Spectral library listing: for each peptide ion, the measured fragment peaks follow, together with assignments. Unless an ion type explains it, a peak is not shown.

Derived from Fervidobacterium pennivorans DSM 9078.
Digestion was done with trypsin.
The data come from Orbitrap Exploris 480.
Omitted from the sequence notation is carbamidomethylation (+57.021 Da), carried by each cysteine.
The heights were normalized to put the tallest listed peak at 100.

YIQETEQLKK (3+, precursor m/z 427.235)
129.102   25% [y1-H2O+]
130.086   7% [y1-NH3+]
136.076   100% [Imm-Y]
147.113   11% [y1+]
240.098   3% [QE-H2O internal]
242.151   3% [IQ internal]
242.186   3% [LK internal]
249.160   22% [a2+]
258.109   3% [QE internal]
275.208   5% [y2+]
277.154   2% [b2+]
359.156   2% [QET internal]
388.292   2% [y3+]
429.238   2% [y7-H2O++]
493.269   7% [y8-H2O++]
493.764   12% [y8-NH3++]
516.351   2% [y4+]
746.440   5% [y6+]
875.483   5% [y7+]
Assignment confidence: 99%

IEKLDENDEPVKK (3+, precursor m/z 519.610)
129.102   100% [y1-H2O+]
130.086   14% [y1-NH3+]
147.113   22% [y1+]
215.139   10% [a2+]
275.208   8% [y2+]
471.330   13% [y4+]
657.847   7% [y11++]
722.374   5% [y12++]
1073.508   5% [y9+]
1186.592   5% [y10+]
Assignment confidence: 99%

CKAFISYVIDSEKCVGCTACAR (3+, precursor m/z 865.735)
133.043   43% [a1+]
136.076   18% [Imm-Y]
175.119   24% [y1+]
271.123   46% [b2-H2O+]
272.106   47% [b2-NH3+]
289.134   62% [b2+]
350.172   19% [SYV internal]
360.171   74% [b3+]
507.240   26% [b4+]
578.279   19% [y5+]
591.763   19% [y10++]
620.328   18% [b5+]
699.800   18% [y12++]
738.301   18% [y6+]
795.324   100% [y7+]
813.860   27% [y14++]
863.391   17% [y15++]
894.395   58% [y8+]
944.922   22% [y16++]
969.485   19% [b8+]
988.439   78% [y17++]
1044.985   47% [y18++]
1054.423   99% [y9+]
1118.524   47% [y19++]
1154.038   71% [y20++]
1182.523   40% [y10+]
1311.558   19% [y11+]
1398.595   36% [y12+]
1513.622   53% [y13+]
1626.712   38% [y14+]
Assignment confidence: 99%

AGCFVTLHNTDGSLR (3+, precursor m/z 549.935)
120.081   81% [Imm-F]
129.066   31% [b2+]
133.043   100% [Imm-C(cam)]
175.119   17% [y1+]
218.059   19% [GC internal]
219.149   50% [FV-CO internal]
247.144   30% [FV internal]
251.150   9% [LH internal]
261.101   14% [a3+]
280.111   33% [CF-CO internal]
289.096   38% [b3+]
308.106   13% [CF internal]
348.192   12% [FVT internal]
352.197   10% [TLH internal]
432.256   39% [y4+]
441.709   10% [y8-NH3++]
450.220   67% [y8++]
506.762   14% [y9++]
547.286   12% [y5+]
557.286   33% [y10++]
606.819   34% [y11++]
648.330   27% [y6+]
680.354   29% [y12++]
745.349   9% [y7-NH3+]
762.373   79% [y7+]
899.432   70% [y8+]
1012.515   22% [y9+]
1113.564   32% [y10+]
Assignment confidence: 99%